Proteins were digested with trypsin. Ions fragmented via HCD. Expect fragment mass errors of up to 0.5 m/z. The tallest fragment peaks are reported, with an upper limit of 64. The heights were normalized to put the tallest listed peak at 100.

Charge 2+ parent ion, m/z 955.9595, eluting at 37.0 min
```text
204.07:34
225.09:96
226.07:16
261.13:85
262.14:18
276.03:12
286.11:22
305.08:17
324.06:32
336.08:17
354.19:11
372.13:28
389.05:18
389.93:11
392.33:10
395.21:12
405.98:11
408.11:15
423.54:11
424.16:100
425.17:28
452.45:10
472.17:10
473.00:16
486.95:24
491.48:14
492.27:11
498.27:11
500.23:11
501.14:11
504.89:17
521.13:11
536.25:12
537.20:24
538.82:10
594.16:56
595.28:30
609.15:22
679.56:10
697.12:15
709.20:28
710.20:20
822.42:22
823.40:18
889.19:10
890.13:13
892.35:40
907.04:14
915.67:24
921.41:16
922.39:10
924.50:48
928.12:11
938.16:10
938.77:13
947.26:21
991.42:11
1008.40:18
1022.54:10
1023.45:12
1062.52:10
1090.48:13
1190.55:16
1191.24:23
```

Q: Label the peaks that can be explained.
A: 204.07 is y2 +GK, 261.13 is y3 +G, 424.16 is y4 +Y, 537.20 is y5 +L, 594.16 is y6 +G, 709.20 is y7 +D, 822.42 is y8 +L, 921.41 is y9 +V, 1022.54 is y10 +T, 225.09 is b2 +HS, 372.13 is b3 +F, 500.23 is b4 +Q, 889.19 is b7 +M(+15.99)NQ, 354.19 is b3-H2O, 472.17 is a4, 425.17 is y4 13C, 922.39 is y9 13C

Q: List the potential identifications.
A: HSFQM(+15.99)NQTVLDGLYGGK
ID confidence: 0.99
Close rivals: none close

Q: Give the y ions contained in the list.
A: y2, y3, y4, y5, y6, y7, y8, y9 and y10.

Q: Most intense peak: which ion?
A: The ion y4 gives the peak at m/z 424.16; it corresponds to the last 4 residues (YGGK), charge 1+.